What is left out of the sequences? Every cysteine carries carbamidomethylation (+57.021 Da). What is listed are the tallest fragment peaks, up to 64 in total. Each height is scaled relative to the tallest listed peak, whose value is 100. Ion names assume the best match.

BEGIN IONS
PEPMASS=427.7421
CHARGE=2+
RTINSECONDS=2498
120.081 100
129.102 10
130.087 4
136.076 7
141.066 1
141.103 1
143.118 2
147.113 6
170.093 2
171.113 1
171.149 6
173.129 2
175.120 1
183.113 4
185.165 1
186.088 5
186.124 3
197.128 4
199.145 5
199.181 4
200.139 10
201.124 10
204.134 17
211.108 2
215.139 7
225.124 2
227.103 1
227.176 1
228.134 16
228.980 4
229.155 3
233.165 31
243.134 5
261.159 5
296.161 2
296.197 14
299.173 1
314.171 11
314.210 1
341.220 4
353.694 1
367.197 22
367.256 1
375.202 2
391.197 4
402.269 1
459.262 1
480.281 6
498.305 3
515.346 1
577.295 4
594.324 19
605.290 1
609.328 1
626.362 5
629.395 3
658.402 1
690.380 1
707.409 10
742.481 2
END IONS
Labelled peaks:
120.081: imm F
129.102: y1-H2O
130.087: y1-NH3
136.076: imm Y
147.113: y1
186.124: y2-H2O
200.139: int LN-CO
204.134: y2
228.134: int LN
233.165: a2
261.159: b2
341.220: int LNL
367.197: y3
375.202: b3
391.197: int NLY
480.281: y4
577.295: y5-NH3
594.324: y5
690.380: y6-NH3
707.409: y6
Putative peptide: FLNLYGK
Probability: 99%
Alternatives: -
Precursor error: -0.2 ppm
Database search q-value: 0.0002
Precursor neutral mass: 853.470 Da
Stretches of unproven order: none

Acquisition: Experimental condition: organism: Metallosphaera javensis; material: whole cells; treatment: none (host monoculture). Proteolysis was carried out with trypsin. Instrument: Orbitrap Exploris 480, HCD.